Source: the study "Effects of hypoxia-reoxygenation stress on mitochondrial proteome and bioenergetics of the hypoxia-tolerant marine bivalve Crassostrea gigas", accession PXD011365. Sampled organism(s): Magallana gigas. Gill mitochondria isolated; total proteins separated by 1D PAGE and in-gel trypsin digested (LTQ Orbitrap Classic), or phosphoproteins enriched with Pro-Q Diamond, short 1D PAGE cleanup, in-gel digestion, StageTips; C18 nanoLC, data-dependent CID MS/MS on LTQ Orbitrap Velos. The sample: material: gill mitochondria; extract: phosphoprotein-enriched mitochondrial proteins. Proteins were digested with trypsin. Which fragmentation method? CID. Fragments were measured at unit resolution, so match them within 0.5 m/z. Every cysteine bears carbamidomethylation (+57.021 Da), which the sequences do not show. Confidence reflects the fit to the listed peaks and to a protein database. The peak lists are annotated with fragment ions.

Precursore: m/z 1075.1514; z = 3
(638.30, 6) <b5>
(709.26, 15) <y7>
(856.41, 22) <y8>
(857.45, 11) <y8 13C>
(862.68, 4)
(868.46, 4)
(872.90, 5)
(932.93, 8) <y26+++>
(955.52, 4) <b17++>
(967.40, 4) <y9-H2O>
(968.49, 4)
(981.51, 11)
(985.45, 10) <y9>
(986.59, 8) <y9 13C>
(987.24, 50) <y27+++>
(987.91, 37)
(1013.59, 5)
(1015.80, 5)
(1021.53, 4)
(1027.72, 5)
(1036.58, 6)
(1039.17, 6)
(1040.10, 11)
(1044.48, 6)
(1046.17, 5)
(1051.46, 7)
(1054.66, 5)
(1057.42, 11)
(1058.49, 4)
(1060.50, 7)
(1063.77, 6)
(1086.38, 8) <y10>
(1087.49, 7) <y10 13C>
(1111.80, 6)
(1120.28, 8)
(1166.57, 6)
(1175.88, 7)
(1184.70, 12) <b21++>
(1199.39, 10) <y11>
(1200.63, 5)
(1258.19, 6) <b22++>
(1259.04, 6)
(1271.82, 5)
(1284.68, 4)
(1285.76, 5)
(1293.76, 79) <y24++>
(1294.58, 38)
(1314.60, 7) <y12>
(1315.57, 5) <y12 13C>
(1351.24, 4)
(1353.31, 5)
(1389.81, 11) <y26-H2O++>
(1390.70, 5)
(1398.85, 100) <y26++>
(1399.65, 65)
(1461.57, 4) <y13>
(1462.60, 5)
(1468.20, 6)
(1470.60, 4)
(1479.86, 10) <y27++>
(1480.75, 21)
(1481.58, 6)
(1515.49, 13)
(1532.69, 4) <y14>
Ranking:
1) TYYPIPASDREPDDAAFDLTEFGMTEGSK - fairly confident
Modified residues: none
Theoretical neutral mass: 3222.4339 Da
Explained intensity: 51%
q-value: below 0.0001
From protein: G-protein coupled receptors family 1 profile domain-containing protein (A0A8W8MBH0)
Location: 173-201
Neutral mass: 3222.432 Da
Order not fixed by the main ion series: T1-Y2, P4-I5, P6-A15, G23-K29